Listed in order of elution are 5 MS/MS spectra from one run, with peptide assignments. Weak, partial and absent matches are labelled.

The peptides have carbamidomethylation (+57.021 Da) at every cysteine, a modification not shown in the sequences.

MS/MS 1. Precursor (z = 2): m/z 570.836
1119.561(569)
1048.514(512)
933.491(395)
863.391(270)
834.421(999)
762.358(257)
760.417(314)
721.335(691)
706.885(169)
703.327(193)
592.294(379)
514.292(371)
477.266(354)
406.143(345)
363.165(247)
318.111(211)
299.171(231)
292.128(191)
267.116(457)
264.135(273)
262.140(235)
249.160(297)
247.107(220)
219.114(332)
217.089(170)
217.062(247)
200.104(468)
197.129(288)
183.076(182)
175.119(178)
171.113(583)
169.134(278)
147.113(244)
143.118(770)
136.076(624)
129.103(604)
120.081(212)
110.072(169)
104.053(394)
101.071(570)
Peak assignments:
129.103,y1-H2O
143.118,a2
147.113,y1
171.113,b2
477.266,y8-NH3++
760.417,y6
Assignment: GLPLNKEIEK, probability 45%
Measured neutral mass: 1139.657 Da
Probable second peptide in the scan: VAQYMADVLEDSKDK/3 at m/z 571.28, with y2 262.140, b3 299.171, y5 592.294, y6 721.335, y7 834.421, y8 933.491, y9 1048.514

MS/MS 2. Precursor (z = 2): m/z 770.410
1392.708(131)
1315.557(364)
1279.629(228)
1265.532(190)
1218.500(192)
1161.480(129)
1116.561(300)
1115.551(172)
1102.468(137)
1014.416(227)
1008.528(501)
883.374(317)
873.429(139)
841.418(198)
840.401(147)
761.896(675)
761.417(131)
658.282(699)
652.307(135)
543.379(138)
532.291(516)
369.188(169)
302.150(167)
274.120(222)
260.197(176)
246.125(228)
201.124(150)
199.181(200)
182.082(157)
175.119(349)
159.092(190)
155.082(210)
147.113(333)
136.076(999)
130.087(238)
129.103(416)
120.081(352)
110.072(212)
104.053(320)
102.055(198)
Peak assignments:
120.081,immonium F
175.119,y1
369.188,y3-NH3
532.291,b4
761.417,prec-H2O++
761.896,prec-NH3++
1008.528,y9
Assignment: RIFDAVGFTFPNR, probability 60%
Measured neutral mass: 1538.805 Da

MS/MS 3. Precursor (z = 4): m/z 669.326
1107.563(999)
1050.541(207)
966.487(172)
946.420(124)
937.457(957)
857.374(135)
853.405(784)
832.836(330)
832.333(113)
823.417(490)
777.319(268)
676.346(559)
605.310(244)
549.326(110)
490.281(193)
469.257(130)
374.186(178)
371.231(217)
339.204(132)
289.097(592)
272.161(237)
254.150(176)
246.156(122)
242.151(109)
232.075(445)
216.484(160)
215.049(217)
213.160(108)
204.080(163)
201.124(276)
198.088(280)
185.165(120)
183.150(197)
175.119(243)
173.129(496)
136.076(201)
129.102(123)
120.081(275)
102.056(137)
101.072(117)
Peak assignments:
101.072,immonium Q
102.056,immonium E
120.081,immonium F
173.129,a2
175.119,y1
201.124,b2
242.151,int AGI
254.150,b3-H2O
272.161,b3
339.204,int PIQ
469.257,y3
777.319,y14++
832.836,y15-NH3++
857.374,y7
946.420,y17++
Assignment: TVAGIIVEPIQSEGGDNHASDDFFR, probability 90%
Calculated mass: 2673.2671 Da; Bonds covered: 7 of 24; From protein: 4-aminobutyrate aminotransferase, mitochondrial (ABAT, P80404); Location: 286-310; Measured neutral mass: 2673.275 Da
Probable second peptide in the scan: ACGLNFADLMAR/2 at m/z 669.82, with b2 232.075, y2 246.156, b3 289.097, y4 490.281, y5 605.310, y6 676.346, y7 823.417, y8 937.457, y9 1050.541, y10 1107.563

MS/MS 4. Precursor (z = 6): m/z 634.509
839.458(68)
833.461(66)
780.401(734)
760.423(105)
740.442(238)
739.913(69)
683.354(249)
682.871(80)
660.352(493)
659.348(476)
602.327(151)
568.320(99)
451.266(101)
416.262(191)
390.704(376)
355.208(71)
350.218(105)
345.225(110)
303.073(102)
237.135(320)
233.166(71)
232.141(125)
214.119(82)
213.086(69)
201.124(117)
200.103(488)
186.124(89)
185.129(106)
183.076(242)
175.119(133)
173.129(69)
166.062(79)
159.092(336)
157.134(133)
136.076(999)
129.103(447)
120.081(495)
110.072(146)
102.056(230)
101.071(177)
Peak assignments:
101.071,immonium Q
110.072,immonium H
129.103,y1-H2O
136.076,immonium Y
157.134,int IA-CO
159.092,immonium W
183.076,b2-NH3
185.129,int IA
186.124,int NV-CO
200.103,b2
201.124,y2-NH3
213.086,int PD
214.119,int NV
355.208,y3
390.704,y7++
568.320,y5
683.354,y6
780.401,y7
Assignment: AQIALKLGVTANDVKNVIIWGNHSSTQYPDVNHAK, probability 60%
Measured neutral mass: 3801.010 Da

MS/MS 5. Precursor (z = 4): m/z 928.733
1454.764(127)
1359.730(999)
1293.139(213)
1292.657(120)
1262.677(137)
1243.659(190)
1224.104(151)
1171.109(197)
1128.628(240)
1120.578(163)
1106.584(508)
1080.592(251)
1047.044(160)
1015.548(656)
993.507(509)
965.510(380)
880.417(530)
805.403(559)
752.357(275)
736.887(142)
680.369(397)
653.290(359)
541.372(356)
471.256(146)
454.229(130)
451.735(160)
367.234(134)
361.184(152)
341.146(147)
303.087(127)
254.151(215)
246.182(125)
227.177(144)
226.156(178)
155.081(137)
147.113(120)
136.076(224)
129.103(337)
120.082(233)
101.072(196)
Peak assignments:
101.072,immonium Q
120.082,immonium F
129.103,y1-H2O
136.076,immonium Y
147.113,y1
227.177,int LI
246.182,y2
451.735,b8++
541.372,y5
736.887,b13++
805.403,b7
965.510,y17++
1015.548,b9
1047.044,y18++
1080.592,y10
1120.578,y19++
1128.628,b10
1171.109,y20++
1243.659,b11
1454.764,b13-H2O
Assignment: KLGTEEFPLIDQTFYPNHKEMLSSTTYPVVVK, probability 90%
Calculated mass: 3710.8906 Da; Bonds covered: 13 of 31; From protein: Synapsin-1 (SYN1, P17600); Location: 238-269; Measured neutral mass: 3710.903 Da

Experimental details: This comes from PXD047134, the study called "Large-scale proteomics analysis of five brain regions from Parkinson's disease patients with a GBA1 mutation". Organism: Homo sapiens. Tissue lysed in 5% SDS, S-Trap digestion with trypsin, nanoUPLC C18 (T3 HSS) 150 min gradient, Q Exactive HFX, data-dependent acquisition Top20. The sample: material: brain tissue; clinical group: idiopathic Parkinson's disease. Cleaved with trypsin. The data were collected using HCD fragmentation.